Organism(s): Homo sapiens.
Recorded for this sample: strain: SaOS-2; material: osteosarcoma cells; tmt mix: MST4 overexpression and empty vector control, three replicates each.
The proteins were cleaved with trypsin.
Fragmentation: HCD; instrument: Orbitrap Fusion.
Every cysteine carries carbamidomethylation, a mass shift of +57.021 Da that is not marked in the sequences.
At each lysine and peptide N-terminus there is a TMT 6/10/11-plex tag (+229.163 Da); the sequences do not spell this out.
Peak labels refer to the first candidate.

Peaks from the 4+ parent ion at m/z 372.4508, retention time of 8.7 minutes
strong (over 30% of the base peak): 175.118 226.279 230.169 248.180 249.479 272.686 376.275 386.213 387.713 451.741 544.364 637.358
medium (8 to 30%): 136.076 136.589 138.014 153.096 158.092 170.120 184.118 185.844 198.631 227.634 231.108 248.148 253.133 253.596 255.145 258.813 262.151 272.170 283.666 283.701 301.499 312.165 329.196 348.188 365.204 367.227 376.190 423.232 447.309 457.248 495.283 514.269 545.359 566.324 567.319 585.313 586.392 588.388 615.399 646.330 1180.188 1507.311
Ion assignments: 136.589 y2++; 158.092 y1-NH3; 175.118 y1; 184.118 b1++; 230.169 tag ion; 248.148 b2++; 255.145 y2-NH3; 258.813 b5+++; 272.170 y2; 283.666 b3++; 301.499 b7+++; 312.165 y3-NH3; 329.196 y3; 367.227 b1; 386.213 y4; 387.713 b5++; 423.232 b6++; 451.741 b7++; 457.248 y5; 495.283 b2; 514.269 y6; 566.324 b3; 585.313 y7; 637.358 b4
Peptide: HQAAHAGAGAGGPR, probability 99%
Modifications: only the fixed ones; Monoisotopic mass: 1485.7752 Da; Mass error: -0.7 ppm; Share of listed intensity explained: 58%; Bonds covered: 13 of 13; Taxon: Homo sapiens; Order taken from the database: none